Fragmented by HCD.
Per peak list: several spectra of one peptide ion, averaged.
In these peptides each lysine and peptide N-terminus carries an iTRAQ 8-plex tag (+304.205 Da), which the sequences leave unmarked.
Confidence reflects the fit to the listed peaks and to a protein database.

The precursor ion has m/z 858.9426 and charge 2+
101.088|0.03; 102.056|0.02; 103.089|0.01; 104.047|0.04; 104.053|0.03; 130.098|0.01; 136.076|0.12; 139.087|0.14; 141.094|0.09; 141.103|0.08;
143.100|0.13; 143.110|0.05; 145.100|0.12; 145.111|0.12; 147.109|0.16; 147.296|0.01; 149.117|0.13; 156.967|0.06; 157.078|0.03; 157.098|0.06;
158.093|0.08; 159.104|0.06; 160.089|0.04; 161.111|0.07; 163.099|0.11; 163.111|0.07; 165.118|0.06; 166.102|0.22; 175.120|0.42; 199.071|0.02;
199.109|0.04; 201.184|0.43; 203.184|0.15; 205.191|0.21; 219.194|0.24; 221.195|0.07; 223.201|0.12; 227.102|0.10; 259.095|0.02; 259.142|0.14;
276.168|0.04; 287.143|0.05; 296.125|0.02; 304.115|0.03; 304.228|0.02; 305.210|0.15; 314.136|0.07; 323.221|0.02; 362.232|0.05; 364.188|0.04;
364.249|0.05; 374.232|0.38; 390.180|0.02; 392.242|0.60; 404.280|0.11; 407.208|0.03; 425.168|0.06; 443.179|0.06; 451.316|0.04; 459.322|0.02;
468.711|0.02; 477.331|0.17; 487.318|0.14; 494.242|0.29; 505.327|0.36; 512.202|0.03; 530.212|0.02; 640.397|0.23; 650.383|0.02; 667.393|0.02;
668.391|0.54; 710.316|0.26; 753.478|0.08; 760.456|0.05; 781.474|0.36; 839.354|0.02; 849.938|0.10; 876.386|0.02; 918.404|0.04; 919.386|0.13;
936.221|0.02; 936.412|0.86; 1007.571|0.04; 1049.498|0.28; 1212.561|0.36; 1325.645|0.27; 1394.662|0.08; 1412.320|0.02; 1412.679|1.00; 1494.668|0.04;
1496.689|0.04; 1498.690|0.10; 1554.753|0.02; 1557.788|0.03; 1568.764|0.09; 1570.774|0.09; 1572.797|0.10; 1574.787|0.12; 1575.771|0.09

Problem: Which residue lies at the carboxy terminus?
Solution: R (arginine).

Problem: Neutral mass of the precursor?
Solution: The neutral mass is 1715.871 Da, from (m/z − 1.00728) × 2.

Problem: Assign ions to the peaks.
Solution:
mz,ion
175.120,y1 +R
276.168,y2 +T
407.208,y3 +M
494.242,y4 +S
710.316,y6 +SE
839.354,y7 +E
936.412,y8 +P
468.711,y8++
1049.498,y9 +L
1212.561,y10 +Y
1325.645,y11 +L
392.242,b1 +S
505.327,b2 +L
668.391,b3 +Y
781.474,b4 +L
1007.571,b6 +PE
158.093,y1-NH3
259.142,y2-NH3
390.180,y3-NH3
918.404,y8-H2O
919.386,y8-NH3
487.318,b2-H2O
650.383,b3-H2O
364.249,a1
477.331,a2
640.397,a3
753.478,a4
849.938,parent-H2O++
199.109,internal-PE-CO
227.102,internal-PE
296.125,internal-PES-H2O
304.115,internal-SES
314.136,internal-PES
443.179,internal-PESE
530.212,internal-PESES
102.056,imm E
104.053,imm M
136.076,imm Y
305.210,whole tag

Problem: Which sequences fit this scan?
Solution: SLYLPESESMTR 0.99

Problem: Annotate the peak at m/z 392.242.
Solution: Assignment for m/z 392.242: b1, i.e. the first residue (S), charge 1+.